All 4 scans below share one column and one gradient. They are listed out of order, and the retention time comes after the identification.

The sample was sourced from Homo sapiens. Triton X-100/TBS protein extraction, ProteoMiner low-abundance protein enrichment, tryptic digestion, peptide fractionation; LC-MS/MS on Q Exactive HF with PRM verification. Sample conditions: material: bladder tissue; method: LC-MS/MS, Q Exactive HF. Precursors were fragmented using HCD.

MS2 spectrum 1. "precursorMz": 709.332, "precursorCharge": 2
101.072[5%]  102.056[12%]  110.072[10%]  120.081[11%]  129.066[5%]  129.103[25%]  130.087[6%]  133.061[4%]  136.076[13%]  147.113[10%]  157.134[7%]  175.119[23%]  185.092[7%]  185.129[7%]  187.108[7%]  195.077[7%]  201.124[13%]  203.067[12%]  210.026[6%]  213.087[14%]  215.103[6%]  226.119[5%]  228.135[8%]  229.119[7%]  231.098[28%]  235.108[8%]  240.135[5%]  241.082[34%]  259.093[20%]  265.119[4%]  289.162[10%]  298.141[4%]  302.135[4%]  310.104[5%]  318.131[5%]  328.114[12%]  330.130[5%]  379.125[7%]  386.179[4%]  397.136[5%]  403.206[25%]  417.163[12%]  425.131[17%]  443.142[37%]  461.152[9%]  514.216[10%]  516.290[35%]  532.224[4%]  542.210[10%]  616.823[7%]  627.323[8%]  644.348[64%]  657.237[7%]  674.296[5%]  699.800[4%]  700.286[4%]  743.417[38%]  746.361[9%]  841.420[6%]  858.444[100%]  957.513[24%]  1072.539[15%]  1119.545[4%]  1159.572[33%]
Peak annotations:
mz,ion
175.119,y1 +R
289.162,y2 +N
403.206,y3 +N
516.290,y4 +L
644.348,y5 +Q
743.417,y6 +V
858.444,y7 +D
957.513,y8 +V
1072.539,y9 +D
1159.572,y10 +S
259.093,b2 +EE
461.152,b4 +SD
386.179,y3-NH3
627.323,y5-NH3
841.420,y7-NH3
241.082,b2-H2O
328.114,b3-H2O
443.142,b4-H2O
542.210,b5-H2O
657.237,b6-H2O
102.056,a1
231.098,a2
318.131,a3
187.108,DV-CO internal
203.067,SD internal
215.103,DV internal
228.135,VQ internal
302.135,SDV internal
330.130,DVD internal
417.163,SDVD internal
101.072,immonium Q
Hits:
* EESDVDVQLNNR, 99%
Recorded at 35.8 min

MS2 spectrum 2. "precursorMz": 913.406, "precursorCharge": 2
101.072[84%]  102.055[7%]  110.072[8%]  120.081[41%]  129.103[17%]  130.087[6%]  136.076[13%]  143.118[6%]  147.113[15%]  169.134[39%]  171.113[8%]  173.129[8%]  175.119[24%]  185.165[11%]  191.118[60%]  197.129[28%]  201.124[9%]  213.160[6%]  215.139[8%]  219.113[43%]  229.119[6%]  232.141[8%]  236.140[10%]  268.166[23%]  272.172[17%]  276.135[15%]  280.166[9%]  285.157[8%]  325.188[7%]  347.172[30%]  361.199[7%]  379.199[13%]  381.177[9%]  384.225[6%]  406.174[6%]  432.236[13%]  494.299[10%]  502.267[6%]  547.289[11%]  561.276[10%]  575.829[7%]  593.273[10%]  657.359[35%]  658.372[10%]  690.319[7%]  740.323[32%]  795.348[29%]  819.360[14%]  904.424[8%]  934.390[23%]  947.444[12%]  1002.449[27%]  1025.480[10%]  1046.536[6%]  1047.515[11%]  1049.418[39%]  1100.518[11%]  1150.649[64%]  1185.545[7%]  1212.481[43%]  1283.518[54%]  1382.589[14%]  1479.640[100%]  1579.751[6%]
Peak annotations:
mz,ion
175.119,y1 +R
361.199,y2 +W
432.236,y3 +A
561.276,y4 +E
690.319,y5 +E
819.360,y6 +E
934.390,y7 +D
1049.418,y8 +D
1212.481,y9 +Y
1283.518,y10 +A
1382.589,y11 +V
1479.640,y12 +P
740.323,y12++
219.113,b2 +AF
347.172,b3 +Q
795.348,y13-H2O++
191.118,a2
143.118,VA-CO internal
169.134,PV-CO internal
171.113,VA internal
197.129,PV internal
268.166,PVA internal
276.135,FQ internal
325.188,QPV internal
101.072,immonium Q
102.055,immonium E
120.081,immonium F
136.076,immonium Y
Hits:
* AFQPVAYDDEEEAWR, 99%
Recorded at 64.7 min

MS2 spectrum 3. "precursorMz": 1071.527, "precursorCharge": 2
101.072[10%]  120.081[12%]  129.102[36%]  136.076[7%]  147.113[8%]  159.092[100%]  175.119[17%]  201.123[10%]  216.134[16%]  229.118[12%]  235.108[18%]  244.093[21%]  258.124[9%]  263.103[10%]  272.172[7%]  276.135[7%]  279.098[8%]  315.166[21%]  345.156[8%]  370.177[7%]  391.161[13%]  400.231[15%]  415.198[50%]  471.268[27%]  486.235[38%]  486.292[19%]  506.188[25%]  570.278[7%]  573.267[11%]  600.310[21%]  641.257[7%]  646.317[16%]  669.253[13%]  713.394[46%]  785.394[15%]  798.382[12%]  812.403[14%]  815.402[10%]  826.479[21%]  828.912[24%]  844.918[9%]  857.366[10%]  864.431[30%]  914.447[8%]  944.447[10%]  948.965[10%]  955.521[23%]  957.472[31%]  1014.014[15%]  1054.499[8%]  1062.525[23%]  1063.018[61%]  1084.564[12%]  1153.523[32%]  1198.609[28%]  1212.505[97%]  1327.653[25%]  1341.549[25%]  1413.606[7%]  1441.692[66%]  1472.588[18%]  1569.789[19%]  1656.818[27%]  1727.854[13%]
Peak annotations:
mz,ion
315.166,y3 +PAQ
471.268,y4 +R
600.310,y5 +E
713.394,y6 +L
826.479,y7 +I
955.521,y8 +E
1084.564,y9 +E
1198.609,y10 +N
1327.653,y11 +E
1441.692,y12 +N
1569.789,y13 +K
785.394,y13++
1656.818,y14 +S
828.912,y14++
1727.854,y15 +A
864.431,y15++
957.472,y16++ +W
1014.014,y17++ +L
229.118,b2 +DL
415.198,b3 +W
486.235,b4 +A
573.267,b5 +S
815.402,b7 +KN
944.447,b8 +E
914.447,b15++
948.965,y16-NH3++
798.382,b7-NH3
201.123,a2
1062.525,precursor-H2O++
1063.018,precursor-NH3++
216.134,SK internal
244.093,NE internal
258.124,WA internal
345.156,WAS internal
101.072,immonium Q
159.092,immonium W
Hits:
* DLWASKNENEEILERPAQ, 99%
Recorded at 58.8 min

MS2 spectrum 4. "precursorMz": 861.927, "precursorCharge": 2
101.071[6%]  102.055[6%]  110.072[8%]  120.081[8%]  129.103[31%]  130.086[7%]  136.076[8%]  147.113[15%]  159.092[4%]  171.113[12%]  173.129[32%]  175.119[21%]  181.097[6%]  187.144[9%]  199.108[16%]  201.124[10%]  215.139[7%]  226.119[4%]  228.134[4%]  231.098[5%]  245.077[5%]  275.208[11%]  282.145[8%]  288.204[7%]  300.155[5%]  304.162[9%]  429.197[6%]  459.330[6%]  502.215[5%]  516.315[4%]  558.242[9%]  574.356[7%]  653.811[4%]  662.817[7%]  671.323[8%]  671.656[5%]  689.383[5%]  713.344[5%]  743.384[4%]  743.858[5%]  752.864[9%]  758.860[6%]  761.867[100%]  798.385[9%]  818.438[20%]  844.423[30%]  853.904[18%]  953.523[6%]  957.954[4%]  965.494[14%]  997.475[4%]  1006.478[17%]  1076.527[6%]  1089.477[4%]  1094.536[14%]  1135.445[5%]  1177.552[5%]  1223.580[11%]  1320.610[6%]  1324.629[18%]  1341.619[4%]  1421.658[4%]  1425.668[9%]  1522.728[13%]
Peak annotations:
mz,ion
147.113,y1 +K
275.208,y2 +K
459.330,y4 +AI
574.356,y5 +D
689.383,y6 +D
965.494,y8 +FE
1094.536,y9 +E
1223.580,y10 +E
1324.629,y11 +T
662.817,y11++
1425.668,y12 +T
713.344,y12++
1522.728,y13 +P
761.867,y13++
201.124,b2 +SL
129.103,y1-H2O
130.086,y1-NH3
1076.527,y9-H2O
653.811,y11-H2O++
752.864,y13-H2O++
173.129,a2
171.113,PT-CO internal
181.097,PT-H2O internal
199.108,PT internal
231.098,TE internal
245.077,ED internal
282.145,PTT-H2O internal
300.155,PTT internal
429.197,PTTE internal
558.242,PTTEE internal
102.055,immonium E
120.081,immonium F
Hits:
* SLPTTEEFEDDAIKK, 99%
Recorded at 53.0 min